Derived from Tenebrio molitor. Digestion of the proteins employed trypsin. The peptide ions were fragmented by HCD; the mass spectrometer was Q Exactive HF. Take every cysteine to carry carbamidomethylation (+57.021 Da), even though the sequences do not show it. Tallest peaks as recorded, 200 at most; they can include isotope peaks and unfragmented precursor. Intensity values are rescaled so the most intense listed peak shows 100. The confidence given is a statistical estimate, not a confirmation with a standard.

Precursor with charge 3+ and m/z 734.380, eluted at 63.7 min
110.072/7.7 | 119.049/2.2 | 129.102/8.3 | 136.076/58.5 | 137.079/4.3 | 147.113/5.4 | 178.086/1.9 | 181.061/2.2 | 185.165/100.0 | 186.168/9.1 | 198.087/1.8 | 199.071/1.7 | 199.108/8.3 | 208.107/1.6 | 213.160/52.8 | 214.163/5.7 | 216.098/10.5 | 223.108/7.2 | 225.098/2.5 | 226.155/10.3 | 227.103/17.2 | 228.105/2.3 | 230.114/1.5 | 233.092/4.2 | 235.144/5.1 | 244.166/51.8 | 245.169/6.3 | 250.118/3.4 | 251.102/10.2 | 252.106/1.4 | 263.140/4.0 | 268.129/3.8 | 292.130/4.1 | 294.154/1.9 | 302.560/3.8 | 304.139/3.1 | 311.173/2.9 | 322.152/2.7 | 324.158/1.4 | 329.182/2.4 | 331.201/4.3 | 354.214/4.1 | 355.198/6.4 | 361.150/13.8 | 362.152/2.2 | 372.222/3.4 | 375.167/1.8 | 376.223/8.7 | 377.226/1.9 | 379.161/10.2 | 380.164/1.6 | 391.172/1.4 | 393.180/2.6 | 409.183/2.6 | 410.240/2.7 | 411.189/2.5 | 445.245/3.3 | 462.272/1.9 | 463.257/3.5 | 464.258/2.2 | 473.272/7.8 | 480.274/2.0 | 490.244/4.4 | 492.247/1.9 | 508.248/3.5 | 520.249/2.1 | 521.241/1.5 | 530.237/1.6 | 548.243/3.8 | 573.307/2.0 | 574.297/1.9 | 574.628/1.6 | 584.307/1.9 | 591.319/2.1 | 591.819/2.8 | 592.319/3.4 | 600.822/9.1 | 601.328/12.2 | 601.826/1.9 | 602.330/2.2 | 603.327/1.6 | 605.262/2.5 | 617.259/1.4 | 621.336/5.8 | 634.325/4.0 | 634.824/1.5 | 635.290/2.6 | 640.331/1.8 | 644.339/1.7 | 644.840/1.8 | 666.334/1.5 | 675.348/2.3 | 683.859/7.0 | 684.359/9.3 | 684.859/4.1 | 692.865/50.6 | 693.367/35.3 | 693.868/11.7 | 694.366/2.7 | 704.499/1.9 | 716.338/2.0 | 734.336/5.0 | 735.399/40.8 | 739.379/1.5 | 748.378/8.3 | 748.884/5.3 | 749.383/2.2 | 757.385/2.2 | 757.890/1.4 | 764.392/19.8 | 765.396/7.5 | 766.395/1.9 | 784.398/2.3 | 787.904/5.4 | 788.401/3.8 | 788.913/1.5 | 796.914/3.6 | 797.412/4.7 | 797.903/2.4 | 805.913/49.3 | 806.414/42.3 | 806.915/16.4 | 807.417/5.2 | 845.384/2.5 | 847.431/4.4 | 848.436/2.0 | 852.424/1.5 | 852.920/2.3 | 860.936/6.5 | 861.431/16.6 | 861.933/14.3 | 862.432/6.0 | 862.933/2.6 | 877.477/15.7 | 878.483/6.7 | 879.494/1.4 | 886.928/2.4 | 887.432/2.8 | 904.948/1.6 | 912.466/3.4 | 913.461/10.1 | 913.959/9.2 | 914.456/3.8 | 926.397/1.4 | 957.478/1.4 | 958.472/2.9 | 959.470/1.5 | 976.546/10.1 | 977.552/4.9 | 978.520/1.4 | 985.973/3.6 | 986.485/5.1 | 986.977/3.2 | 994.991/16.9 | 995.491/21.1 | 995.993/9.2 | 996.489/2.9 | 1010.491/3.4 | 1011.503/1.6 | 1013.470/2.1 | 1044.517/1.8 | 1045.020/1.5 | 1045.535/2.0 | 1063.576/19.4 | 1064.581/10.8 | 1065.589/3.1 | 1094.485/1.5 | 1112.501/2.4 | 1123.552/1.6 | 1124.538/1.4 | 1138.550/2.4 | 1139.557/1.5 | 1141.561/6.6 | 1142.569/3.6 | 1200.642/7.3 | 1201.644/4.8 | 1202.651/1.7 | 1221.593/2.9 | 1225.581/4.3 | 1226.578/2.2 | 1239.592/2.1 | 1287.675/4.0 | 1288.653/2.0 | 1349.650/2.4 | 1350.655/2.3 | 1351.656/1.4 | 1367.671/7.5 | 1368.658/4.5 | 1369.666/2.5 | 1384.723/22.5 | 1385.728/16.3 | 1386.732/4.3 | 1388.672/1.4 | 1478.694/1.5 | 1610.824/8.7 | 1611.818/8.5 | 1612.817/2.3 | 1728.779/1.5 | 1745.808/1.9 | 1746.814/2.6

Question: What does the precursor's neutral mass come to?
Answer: 2200.118 Da = 3 × (m/z − 1.00728).

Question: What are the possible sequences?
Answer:
#1 LVYSQPEPSHSVIYQTQPK (99%)

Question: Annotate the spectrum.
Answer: {"110.072": "imm H", "129.102": "y1-H2O", "136.076": "imm Y", "137.079": "imm Y+i", "147.113": "y1", "185.165": "a2", "186.168": "a2+i", "198.087": "int SQ-H2O", "199.108": "int PE-CO", "213.160": "b2", "214.163": "b2+i", "216.098": "int SQ", "223.108": "int YS-CO", "225.098": "int SH", "226.155": "y2-H2O", "227.103": "int PE", "228.105": "int PE+i", "230.114": "int QT", "233.092": "int YS-H2O", "235.144": "int VY-CO", "244.166": "y2", "245.169": "y2+i", "251.102": "int YS", "252.106": "int YS+i", "263.140": "int VY", "292.130": "int YQ", "304.139": "int PSH-H2O", "322.152": "int PSH", "324.158": "int PEP", "354.214": "y3-H2O", "355.198": "y3-NH3", "361.150": "int YSQ-H2O", "362.152": "int YSQ-H2O+i", "372.222": "y3", "375.167": "int YQT-H2O", "376.223": "b3", "377.226": "b3+i", "379.161": "int YSQ", "380.164": "int YSQ+i", "393.180": "int YQT", "409.183": "int PSHS", "411.189": "int PEPS", "445.245": "b4-H2O", "463.257": "b4", "464.258": "b4+i", "473.272": "y4", "508.248": "int PSHSV", "548.243": "int PEPSH", "573.307": "b5-H2O", "584.307": "y5-NH3", "591.319": "b5", "591.819": "y10-H2O(2+)", "592.319": "y10-H2O(2+)+i", "600.822": "y10(2+)", "601.328": "y5", "602.330": "y5+i", "621.336": "int PSHSVI", "644.339": "y11(2+)", "644.840": "y11(2+)+i", "683.859": "y12-H2O(2+)", "684.359": "y12-NH3(2+)", "684.859": "y12-NH3(2+)+i", "692.865": "y12(2+)", "693.367": "y12(2+)+i", "693.868": "y12(2+)+2i", "694.366": "y12(2+)+3i", "748.378": "y13-H2O(2+)", "748.884": "y13-H2O(2+)+i", "749.383": "y13-H2O(2+)+2i", "757.385": "y13(2+)", "757.890": "y13(2+)+i", "764.392": "y6", "765.396": "y6+i", "766.395": "y6+2i", "796.914": "y14-H2O(2+)", "797.412": "y14-H2O(2+)+i", "805.913": "y14(2+)", "806.414": "y14(2+)+i", "806.915": "y14(2+)+2i", "807.417": "y14(2+)+3i", "860.936": "y15-H2O(2+)", "861.431": "y15-NH3(2+)", "861.933": "y15-NH3(2+)+i", "862.432": "y15-NH3(2+)+2i", "862.933": "y15-NH3(2+)+3i", "877.477": "y7", "878.483": "y7+i", "879.494": "y7+2i", "904.948": "y16-NH3(2+)", "913.461": "y16(2+)", "913.959": "y16(2+)+i", "914.456": "y16(2+)+2i", "976.546": "y8", "977.552": "y8+i", "985.973": "y17-H2O(2+)", "986.485": "y17-NH3(2+)", "994.991": "y17(2+)", "995.491": "y17(2+)+i", "995.993": "y17(2+)+2i", "996.489": "y17(2+)+3i", "1044.517": "y18(2+)", "1045.020": "y18(2+)+i", "1063.576": "y9", "1064.581": "y9+i", "1065.589": "y9+2i", "1138.550": "b10", "1139.557": "b10+i", "1200.642": "y10", "1201.644": "y10+i", "1202.651": "y10+2i", "1225.581": "b11", "1226.578": "b11+i", "1287.675": "y11", "1384.723": "y12", "1385.728": "y12+i", "1386.732": "y12+2i", "1610.824": "y14", "1611.818": "y14+i", "1612.817": "y14+2i"}

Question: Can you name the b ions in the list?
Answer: b2, b3, b4, b5, b10 and b11.